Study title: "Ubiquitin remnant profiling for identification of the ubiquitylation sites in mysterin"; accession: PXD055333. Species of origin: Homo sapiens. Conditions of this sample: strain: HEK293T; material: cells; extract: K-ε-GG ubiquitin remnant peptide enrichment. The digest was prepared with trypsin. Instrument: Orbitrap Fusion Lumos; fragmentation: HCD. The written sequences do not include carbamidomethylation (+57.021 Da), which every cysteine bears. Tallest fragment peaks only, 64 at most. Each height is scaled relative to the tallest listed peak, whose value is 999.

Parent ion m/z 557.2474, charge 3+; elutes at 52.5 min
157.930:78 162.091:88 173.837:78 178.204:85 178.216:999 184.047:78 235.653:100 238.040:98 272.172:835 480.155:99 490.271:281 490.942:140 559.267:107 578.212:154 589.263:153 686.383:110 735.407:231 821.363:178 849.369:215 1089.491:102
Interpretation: K[GG]VGCFDPYSDDPR - 0.90
Modifications: a diglycine remnant of ubiquitin on K1; Elemental formula: C71H104N20O25S; Calculated monoisotopic mass: 1668.7202 Da; Explained intensity: 41%; Bond coverage: 4 of 12; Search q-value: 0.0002; Precursor neutral mass: 1668.720 Da; Residues whose order the peaks leave open: K1-C4, F5-D6, P7-Y8, S9-D11, P12-R13
Fragment ions:
m/z 272.172: y2
m/z 589.263: y5
m/z 849.369: y7
m/z 559.267: b4
m/z 821.363: b6
m/z 480.155: int(GCFD)
m/z 578.212: int(PYSDD)